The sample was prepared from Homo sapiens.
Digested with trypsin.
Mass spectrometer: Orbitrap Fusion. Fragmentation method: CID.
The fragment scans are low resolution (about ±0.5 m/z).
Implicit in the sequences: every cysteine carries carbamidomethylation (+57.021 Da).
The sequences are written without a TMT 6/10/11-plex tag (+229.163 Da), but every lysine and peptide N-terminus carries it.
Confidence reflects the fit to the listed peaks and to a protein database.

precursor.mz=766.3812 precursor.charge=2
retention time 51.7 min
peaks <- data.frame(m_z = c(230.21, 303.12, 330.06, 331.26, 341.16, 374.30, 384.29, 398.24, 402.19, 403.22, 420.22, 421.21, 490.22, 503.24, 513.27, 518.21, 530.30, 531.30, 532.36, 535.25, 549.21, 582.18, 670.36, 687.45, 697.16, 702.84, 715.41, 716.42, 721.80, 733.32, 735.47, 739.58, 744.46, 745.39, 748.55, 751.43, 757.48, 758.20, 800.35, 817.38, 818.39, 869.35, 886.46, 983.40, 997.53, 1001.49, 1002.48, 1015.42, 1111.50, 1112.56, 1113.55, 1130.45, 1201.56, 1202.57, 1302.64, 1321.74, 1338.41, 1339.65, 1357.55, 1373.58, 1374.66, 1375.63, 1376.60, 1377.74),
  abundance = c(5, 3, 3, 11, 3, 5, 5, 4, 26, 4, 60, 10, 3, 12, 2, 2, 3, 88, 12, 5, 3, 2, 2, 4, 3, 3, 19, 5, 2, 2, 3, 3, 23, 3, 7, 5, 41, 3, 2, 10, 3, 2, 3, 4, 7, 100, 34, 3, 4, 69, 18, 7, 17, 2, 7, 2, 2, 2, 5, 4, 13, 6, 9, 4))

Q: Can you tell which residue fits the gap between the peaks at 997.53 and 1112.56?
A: Observed 115.03, residue mass 115.03, matched to aspartate (D).

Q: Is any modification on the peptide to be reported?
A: No.

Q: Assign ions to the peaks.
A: b1 at 331.26 | a2 at 374.30 | b2-H2O at 384.29 | b2 or y4-H2O at 402.19 | y4 at 420.22 | y4 iso1 at 421.21 | a3 at 503.24 | b3-H2O at 513.27 | y5-NH3 at 518.21 | b3 at 531.30 | b3 iso1 at 532.36 | y5 at 535.25 | a5 at 687.45 | b5 at 715.41 | b5 iso1 at 716.42 | parent-H2O^2 at 757.48 | y8-NH3 at 800.35 | y8 at 817.38 | y8 iso1 at 818.39 | b7 at 869.35 | y9-H2O at 886.46 | y10-H2O at 983.40 | b8 at 997.53 | y10 at 1001.49 | y10 iso1 at 1002.48 | b9 at 1112.56 | b9 iso1 at 1113.55 | y11 at 1130.45 | y12 at 1201.56 | y12 iso1 at 1202.57 | b12-H2O at 1339.65 | b12 at 1357.55

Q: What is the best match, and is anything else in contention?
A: TAEPSPGQDGTSR (0.99)

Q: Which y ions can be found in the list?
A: y4, y5, y8, y10, y11 and y12.

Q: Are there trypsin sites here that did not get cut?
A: Zero.